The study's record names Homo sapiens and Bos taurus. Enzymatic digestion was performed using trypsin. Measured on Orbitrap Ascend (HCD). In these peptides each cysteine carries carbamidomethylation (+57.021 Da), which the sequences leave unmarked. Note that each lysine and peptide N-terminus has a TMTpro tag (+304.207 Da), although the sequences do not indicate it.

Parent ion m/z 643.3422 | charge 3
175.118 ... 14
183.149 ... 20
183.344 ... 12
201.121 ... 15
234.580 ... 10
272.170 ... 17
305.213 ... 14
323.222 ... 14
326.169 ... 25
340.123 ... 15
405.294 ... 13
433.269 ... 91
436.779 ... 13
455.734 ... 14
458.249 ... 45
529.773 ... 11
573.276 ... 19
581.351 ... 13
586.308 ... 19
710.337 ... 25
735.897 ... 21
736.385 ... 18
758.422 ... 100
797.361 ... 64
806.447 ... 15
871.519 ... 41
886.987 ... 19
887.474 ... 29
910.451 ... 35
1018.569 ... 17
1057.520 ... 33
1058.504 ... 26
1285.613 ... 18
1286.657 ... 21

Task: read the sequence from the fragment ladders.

Since the precursor at m/z 643.3422 has charge 3+, its neutral mass is 1927.005 Da.

Here is the y series, read from the C-terminus and starting from water plus a proton (19.018):
y1 175.118: +156.100 = R
y2 272.170: +97.052 = P
y3 458.249: +186.079 = W
y4 573.276: +115.027 = D
y5 710.337: +137.061 = H
y6 797.361: +87.024 = S
y7 910.451: +113.090 = L/I
y8 1057.520: +147.069 = F
y10 1285.613: +228.093 = a gap, perhaps D + L/I, or E + V, or M + P, or N + N
Delta (MH+ - last y): 642.40 = a gap of unknown composition

b ions in order from the N-terminus, measured from a proton (1.007):
b1 433.269: +432.262 = Q with the terminal +304.21
b(n) 758.422: +325.153 = a gap of unknown composition
b(n) 871.519: +113.097 = L/I

Between the cleavages of b 433.269 and y 1285.613, by the precursor mass: 210.14 = a gap, perhaps L/I + P
Between the cleavages of b 758.422 and y 1285.613, by the precursor mass: 115.02 = D

These steps get as far as Q(210.14 Da)DLFLSHDWPR, leaving the gaps open. I and L are not distinguished.

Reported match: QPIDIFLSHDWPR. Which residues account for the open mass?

The gap of 210.14 is PI, calculated 210.137.
Peptide mass: 1927.028 Da (calculated).

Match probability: 99%
Labelled peaks:
175.118 y1
272.170 y2
458.249 y3
573.276 y4
710.337 y5
797.361 y6
910.451 y7
455.734 y7^2
1057.520 y8
1285.613 y10
433.269 b1
758.422 b4
871.519 b5
735.897 b10^2
201.121 int. LS
326.169 int. PID
340.123 int. SHD
305.213 tag ion